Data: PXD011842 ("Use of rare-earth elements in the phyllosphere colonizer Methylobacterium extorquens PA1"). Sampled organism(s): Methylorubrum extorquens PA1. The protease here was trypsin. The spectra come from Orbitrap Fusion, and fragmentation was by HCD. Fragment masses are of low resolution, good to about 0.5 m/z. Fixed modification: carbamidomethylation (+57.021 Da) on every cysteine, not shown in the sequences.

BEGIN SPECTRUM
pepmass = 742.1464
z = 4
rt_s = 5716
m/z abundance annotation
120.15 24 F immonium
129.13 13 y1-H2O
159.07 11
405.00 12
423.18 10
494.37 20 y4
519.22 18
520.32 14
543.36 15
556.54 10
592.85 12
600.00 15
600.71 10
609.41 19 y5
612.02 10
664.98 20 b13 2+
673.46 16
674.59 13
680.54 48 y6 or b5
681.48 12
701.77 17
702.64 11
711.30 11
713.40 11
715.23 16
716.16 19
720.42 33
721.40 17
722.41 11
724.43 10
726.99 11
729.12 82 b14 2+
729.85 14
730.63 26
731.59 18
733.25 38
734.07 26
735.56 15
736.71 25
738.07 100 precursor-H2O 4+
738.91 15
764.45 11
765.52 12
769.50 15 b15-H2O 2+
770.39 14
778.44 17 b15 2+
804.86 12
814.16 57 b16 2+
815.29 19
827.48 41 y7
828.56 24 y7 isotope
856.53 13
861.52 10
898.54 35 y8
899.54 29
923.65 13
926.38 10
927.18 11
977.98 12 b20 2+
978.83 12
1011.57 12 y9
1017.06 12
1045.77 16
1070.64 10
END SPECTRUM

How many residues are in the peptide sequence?
29 amino acid residues.

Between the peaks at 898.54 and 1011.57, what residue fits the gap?
Observed difference: 113.03. Matching residue: leucine or isoleucine (L/I). Residue mass: 113.08.

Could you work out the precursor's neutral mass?
That works out to 2964.556 Da: (m/z − 1.00728) × 4.

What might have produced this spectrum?
EKQFFGGHGIVGAQVALGTGLAFADAYLK
Assignment confidence: very high

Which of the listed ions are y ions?
y4, y5, y7, y8 and y9.

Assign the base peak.
It is precursor-H2O 4+ at m/z 738.07: the whole peptide after loss of water.

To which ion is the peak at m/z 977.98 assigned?
It is b20 2+ at m/z 977.98: the first 20 residues (EKQFFGGHGIVGAQVALGTG), charge 2+.

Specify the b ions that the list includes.
b13, b14, b15, b16 and b20.